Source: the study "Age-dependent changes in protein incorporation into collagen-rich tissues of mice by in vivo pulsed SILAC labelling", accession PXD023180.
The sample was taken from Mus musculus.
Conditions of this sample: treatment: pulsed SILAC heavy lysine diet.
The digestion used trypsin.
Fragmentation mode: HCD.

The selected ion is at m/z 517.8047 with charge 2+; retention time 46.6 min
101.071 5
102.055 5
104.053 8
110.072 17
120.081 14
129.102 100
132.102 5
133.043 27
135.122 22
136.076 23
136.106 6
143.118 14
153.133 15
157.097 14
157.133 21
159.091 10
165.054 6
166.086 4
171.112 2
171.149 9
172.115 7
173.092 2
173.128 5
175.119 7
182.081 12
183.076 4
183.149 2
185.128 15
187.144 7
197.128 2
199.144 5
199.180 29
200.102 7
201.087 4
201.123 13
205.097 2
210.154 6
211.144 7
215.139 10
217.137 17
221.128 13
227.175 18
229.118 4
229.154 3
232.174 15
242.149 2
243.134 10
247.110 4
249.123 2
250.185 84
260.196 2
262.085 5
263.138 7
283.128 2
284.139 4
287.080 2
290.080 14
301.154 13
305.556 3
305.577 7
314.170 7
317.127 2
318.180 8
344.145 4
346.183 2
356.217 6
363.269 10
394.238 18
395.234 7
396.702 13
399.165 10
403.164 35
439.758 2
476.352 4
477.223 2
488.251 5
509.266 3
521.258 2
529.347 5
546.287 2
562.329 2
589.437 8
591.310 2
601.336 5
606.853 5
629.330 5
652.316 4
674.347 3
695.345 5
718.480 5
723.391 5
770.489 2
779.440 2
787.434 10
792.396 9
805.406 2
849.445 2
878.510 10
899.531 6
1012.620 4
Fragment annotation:
102.055	immonium E
129.102	a2
133.043	immonium C(cam)
135.122	y1-H2O
136.106	y1-NH3
153.133	y1
157.097	b2
232.174	y2-H2O
250.185	y2
317.127	b3
356.217	ELL internal
363.269	y3
403.164	C(+57.02)EL internal
439.758	y7²⁺
476.352	y4
589.437	y5
718.480	y6
878.510	y7
Likeliest peptide: GVC(+57.02)ELLIPK(+6.02) (almost certain, 99%)
PTMs: carbamidomethylation on C3 and a heavy SILAC label on K9; Elemental formula: C40[13C]6H81N11O13S; Monoisotopic mass: 1033.5937 Da; Precursor error: +1.1 ppm; Matched intensity: 39%; Backbone bonds with an ion: 7 of 8; Taxon: Mus musculus; Measured neutral mass: 1033.595 Da; Stretches of unproven order: G1-V2